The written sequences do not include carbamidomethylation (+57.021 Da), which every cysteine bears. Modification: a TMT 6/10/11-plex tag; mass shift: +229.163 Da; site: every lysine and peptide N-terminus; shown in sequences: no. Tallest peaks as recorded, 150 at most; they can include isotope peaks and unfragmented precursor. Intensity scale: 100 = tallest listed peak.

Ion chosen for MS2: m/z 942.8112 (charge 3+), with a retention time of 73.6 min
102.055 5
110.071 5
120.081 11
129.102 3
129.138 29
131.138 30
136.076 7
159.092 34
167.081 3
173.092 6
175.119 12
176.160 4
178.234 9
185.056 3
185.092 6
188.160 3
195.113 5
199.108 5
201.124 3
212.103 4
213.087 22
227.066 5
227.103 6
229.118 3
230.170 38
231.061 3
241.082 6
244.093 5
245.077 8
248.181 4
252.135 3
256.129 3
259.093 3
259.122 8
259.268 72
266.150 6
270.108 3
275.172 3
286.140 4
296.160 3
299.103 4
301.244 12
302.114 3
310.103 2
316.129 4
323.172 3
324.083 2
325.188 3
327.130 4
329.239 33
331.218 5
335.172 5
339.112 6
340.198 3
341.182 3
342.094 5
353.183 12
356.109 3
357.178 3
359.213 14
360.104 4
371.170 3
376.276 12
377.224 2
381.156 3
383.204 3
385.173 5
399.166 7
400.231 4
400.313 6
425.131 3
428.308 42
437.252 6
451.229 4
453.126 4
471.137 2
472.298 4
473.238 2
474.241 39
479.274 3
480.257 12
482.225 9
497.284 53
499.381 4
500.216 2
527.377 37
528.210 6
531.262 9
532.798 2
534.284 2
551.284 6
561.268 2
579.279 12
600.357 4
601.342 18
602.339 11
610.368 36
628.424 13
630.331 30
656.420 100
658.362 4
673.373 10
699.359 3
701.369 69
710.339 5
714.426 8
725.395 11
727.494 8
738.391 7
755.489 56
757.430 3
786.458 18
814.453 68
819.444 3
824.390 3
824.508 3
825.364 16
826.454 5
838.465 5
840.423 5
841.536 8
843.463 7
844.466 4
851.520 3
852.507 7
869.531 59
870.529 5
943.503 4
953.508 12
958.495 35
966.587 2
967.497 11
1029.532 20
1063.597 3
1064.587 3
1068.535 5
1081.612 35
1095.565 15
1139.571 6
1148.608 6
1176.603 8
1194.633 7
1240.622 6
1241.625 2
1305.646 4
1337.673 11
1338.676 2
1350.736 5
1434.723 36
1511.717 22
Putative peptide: EN(+0.98)GVALPPASPEPPTADLN(+0.98)DIPPGAR, firm, 99%
Chemical formula: C121[13C]4H197N30[15N]O43 | Mass error: -6.0 ppm | Intensity explained: 38% | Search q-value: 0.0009 | Precursor neutral mass: 2825.412 Da | Residues the ladder does not order: P7-E12, P23-A25
Fragment assignments: 102.055: imm. E, 129.138: reporter, 131.138: reporter, 175.119: y1, 230.170: whole tag, 252.135: internal-PPG, 256.129: internal-PAS, 266.150: internal-PPA, 296.160: internal-PPT, 323.172: internal-PPGA, 331.218: a1, 353.183: internal-PPAS, 359.213: b1, 383.204: y4-NH3, 385.173: internal-ASPE, 400.231: y4, 474.241: b2, 480.257: y5-NH3, 482.225: internal-PASPE, 497.284: y5, 531.262: b3, 579.279: internal-PPASPE, 602.339: a4, 610.368: y6, 630.331: b4, 673.373: a5, 701.369: b5, 725.395: y7, 786.458: a6, 814.453: b6, 840.423: y8, 953.508: y9, 1068.535: y10, 1139.571: y11, 1148.608: y23++, 1240.622: y12, 1241.625: y12 isotope, 1337.673: y13, 1338.676: y13 isotope, 1434.723: y14

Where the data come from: Sampled organism(s): Bacillus subtilis PY79. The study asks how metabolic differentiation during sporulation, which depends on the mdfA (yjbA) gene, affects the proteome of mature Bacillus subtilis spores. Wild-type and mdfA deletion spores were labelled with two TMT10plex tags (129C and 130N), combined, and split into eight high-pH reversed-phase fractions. The sample: strain: PY79; material: mature spores; extract: high pH reversed-phase peptide fraction; fraction: 1. Digest: trypsin. Which instrument? Orbitrap Fusion.